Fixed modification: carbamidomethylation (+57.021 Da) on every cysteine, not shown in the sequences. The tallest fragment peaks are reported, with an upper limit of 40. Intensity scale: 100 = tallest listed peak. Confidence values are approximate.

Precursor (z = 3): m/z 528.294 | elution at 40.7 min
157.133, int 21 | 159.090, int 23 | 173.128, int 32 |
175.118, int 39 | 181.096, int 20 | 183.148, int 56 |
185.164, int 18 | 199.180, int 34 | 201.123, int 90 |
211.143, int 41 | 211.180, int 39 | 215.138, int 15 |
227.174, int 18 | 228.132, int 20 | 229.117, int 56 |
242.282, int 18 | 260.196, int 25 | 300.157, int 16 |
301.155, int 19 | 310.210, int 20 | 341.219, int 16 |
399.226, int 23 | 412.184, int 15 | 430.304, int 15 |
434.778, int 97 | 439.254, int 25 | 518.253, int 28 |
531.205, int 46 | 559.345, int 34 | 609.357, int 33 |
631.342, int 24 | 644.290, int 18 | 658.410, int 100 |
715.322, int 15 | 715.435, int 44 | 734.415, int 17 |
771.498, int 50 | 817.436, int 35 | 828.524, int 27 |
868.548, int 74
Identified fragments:
- y2, 260.196
- y4, 430.304
- y5, 559.345
- y6, 658.410
- y7, 771.498
- y8, 868.548
- y8^2, 434.778
- y14^2, 734.415
- b5, 531.205
- b6, 644.290
- b7, 715.322
- internal EVA, 300.157
- internal PLV, 310.210
- internal VEVA, 399.226
- internal PLVE, 439.254
- internal PLVEVA, 609.357
Peptide candidates:
- DSQEALAPLVEVAIK 50%
- DSQEALAPLVEVALK 50%
Leucine and isoleucine cannot be told apart here.

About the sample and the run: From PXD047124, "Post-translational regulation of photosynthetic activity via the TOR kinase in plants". Sample origin: Nicotiana benthamiana. Conditions of this sample: material: leaf; treatment: biotin labelling; time: 30 min; extract: streptavidin enrichment of biotinylated proteins. Enzymatic digestion was performed using trypsin. Note that the data were acquired on Q Exactive with HCD fragmentation.